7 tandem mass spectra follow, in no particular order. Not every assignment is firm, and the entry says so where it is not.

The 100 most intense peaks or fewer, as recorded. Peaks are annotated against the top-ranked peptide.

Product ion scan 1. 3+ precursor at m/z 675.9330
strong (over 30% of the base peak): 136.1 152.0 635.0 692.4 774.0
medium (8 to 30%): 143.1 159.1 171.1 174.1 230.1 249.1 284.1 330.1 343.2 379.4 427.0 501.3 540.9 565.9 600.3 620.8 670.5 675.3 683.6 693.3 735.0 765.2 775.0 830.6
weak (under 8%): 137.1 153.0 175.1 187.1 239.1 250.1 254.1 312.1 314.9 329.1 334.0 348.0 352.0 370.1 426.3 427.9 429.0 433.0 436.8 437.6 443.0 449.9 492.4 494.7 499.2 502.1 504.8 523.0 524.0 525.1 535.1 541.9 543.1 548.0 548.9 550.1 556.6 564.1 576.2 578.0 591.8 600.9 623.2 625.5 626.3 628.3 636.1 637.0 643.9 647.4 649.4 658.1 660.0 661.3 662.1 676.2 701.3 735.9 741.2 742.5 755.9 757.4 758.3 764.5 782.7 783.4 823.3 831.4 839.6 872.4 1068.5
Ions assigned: Imm-Y (136.1) | b10++ (635.0) | a2 (143.1) | y6++ (379.4) | b2 (171.1) | y10-H3PO4++ (600.3) | y3 (343.2) | b3 (284.1) | y9++ (565.9) | y8++ (501.3) | y4 (499.2) | y5 (628.3) | y6 (757.4) | y7 (872.4)
Interpretation: GLLYDS[Phospho]S[Phospho]EEDEERPAR (prob. 0.70); GLLY[Phospho]DSS[Phospho]EEDEERPAR (prob. 0.25)
Too few site-determining ions to place the modification firmly.
Neutral mass: 2024.777 Da

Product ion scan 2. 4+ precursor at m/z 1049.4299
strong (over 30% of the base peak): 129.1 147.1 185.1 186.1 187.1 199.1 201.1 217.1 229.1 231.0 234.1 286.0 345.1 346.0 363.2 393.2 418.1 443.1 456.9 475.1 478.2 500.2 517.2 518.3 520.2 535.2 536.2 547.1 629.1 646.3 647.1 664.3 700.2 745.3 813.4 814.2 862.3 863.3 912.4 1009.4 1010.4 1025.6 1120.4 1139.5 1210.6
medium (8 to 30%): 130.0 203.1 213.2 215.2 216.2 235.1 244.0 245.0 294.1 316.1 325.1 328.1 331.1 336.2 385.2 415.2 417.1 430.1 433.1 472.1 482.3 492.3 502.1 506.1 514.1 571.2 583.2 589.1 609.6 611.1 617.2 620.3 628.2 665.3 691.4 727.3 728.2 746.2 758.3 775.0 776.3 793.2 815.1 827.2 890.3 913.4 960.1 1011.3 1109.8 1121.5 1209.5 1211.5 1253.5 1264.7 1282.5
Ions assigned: no assignments
Interpretation: unassigned
Neutral mass: 4193.690 Da

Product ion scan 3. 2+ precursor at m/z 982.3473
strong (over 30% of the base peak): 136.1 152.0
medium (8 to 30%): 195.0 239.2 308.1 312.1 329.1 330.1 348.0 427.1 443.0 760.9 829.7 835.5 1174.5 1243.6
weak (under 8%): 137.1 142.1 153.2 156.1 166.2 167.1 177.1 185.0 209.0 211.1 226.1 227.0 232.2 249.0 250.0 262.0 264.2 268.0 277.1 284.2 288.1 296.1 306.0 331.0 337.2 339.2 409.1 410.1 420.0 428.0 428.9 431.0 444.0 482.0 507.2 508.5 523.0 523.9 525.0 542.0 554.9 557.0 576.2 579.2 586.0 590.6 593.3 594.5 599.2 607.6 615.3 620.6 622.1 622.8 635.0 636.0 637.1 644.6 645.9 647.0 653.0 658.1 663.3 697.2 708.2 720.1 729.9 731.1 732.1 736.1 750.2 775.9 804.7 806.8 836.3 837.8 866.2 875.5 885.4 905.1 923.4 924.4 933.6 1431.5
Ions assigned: no assignments
Interpretation: not identified
Neutral mass: 1962.680 Da

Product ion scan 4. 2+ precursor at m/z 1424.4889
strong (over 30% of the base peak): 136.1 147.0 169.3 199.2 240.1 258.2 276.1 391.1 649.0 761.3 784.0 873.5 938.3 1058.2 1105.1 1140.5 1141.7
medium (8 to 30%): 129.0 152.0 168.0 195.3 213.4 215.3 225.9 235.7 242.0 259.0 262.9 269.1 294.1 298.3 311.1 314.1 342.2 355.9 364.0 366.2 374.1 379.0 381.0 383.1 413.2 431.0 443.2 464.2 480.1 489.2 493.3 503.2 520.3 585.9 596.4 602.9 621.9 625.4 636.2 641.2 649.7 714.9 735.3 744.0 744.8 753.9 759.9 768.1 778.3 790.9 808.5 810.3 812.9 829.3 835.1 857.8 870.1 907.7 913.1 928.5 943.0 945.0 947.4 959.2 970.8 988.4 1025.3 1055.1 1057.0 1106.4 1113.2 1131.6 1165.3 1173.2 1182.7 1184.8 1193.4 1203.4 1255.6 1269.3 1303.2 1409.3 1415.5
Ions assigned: b3-H2O (240.1) | b3 (258.2) | y2 (276.1) | y1 (147.0) | y3 (391.1) | y6 (778.3) | y3-NH3 (374.1) | y1-H2O (129.0) | parent-H2O++ (1415.5) | y4-NH3 (503.2) | y9 (1165.3) | y4 (520.3)
Interpretation: VSALEEDM[Oxidation]DDVES[Phospho]S[Phospho]EEEEEEDEK (prob. 0.70); VS[Phospho]ALEEDM[Oxidation]DDVESS[Phospho]EEEEEEDEK (prob. 0.10); VS[Phospho]ALEEDM[Oxidation]DDVES[Phospho]SEEEEEEDEK (prob. 0.10)
Too few site-determining ions to place the modification firmly.
Neutral mass: 2846.963 Da

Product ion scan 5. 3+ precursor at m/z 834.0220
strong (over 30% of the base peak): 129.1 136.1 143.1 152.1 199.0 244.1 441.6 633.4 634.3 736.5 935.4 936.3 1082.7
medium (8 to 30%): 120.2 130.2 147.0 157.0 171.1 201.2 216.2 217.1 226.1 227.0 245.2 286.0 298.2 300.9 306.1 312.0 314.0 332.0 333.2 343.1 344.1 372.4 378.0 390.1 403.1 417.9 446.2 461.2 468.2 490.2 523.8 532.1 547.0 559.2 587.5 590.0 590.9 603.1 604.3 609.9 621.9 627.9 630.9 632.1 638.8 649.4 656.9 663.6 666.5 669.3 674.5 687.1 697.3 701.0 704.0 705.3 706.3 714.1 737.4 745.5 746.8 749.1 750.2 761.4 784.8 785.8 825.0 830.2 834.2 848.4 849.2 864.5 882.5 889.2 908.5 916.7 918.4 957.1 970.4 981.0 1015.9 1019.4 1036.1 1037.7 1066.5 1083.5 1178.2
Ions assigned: no assignments
Interpretation: no reliable match
Neutral mass: 2499.044 Da

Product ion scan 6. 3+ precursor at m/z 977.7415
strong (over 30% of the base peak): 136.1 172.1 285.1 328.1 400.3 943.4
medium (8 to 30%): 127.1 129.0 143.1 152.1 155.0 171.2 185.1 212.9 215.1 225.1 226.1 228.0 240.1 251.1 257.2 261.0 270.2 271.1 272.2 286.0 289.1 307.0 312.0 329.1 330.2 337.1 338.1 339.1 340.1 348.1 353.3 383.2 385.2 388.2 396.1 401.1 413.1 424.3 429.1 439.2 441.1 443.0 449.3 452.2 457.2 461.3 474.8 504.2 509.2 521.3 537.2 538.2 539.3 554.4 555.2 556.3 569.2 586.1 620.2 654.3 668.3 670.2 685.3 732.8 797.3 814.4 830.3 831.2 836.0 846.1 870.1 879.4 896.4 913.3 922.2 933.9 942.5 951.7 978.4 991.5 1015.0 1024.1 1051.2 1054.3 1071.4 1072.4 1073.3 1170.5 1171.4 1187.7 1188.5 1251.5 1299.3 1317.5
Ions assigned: no assignments
Interpretation: no confident match
Neutral mass: 2930.203 Da

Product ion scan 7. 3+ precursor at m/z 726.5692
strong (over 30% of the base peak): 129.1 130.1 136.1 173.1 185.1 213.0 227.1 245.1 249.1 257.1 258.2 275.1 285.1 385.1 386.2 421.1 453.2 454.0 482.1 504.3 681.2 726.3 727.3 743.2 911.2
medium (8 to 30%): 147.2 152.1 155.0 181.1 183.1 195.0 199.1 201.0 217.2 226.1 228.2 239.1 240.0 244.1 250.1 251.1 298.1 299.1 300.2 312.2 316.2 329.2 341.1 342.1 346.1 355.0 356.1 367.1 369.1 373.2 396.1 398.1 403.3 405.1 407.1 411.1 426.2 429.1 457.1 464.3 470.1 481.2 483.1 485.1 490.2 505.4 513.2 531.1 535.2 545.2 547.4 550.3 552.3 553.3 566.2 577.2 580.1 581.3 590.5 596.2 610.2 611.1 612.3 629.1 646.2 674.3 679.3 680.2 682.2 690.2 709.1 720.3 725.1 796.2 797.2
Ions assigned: Imm-Y (136.1) | y2 (275.1) | y1-H2O (129.1) | a2 (173.1) | y5 (681.2) | y2-H2O (257.1) | b4-H3PO4 or y3-H2O (385.1) | y7 (911.2) | b3-H2O (298.1) | b6-H2O (709.1) | y6 or b7-H3PO4 (796.2) | y4 (566.2) | b6-H3PO4 (629.1) | y1 (147.2) | b2 (201.0) | b5-H2O (580.1) | y3 (403.3) | b3 (316.2)
Interpretation: SLDS[Phospho]DES[Phospho]EDEDDDYQQK (prob. 0.45); S[Phospho]LDS[Phospho]DESEDEDDDYQQK (prob. 0.30); S[Phospho]LDSDES[Phospho]EDEDDDYQQK (prob. 0.20)
Too few site-determining ions to place the modification firmly.
Neutral mass: 2176.686 Da

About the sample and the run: The sample was sourced from Mus musculus. Instrument = Orbitrap Fusion Lumos. Fragment m/z values are accurate only to about 0.5.